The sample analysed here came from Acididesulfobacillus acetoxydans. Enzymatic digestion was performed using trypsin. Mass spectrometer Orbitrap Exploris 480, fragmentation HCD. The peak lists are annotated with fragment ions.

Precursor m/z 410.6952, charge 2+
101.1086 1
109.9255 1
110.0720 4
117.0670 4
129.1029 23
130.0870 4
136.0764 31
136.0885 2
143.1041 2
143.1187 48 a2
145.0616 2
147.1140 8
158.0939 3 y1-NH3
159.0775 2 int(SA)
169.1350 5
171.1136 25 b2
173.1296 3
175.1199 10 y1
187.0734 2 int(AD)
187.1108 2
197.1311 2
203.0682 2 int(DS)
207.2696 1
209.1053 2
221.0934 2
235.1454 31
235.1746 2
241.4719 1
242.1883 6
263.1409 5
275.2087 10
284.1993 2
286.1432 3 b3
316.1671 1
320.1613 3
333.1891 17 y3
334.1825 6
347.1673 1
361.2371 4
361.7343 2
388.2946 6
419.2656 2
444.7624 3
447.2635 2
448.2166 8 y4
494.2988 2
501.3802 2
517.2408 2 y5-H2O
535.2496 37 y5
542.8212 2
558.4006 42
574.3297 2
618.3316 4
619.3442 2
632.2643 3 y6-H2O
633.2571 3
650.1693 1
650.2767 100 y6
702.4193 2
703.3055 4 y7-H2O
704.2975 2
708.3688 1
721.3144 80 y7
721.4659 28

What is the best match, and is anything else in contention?
* VADSDSAR 0.99

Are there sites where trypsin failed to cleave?
There are none.

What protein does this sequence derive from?
Small ribosomal subunit protein bS16 (rpsP, A0A8S0Y430), residues 22 to 29.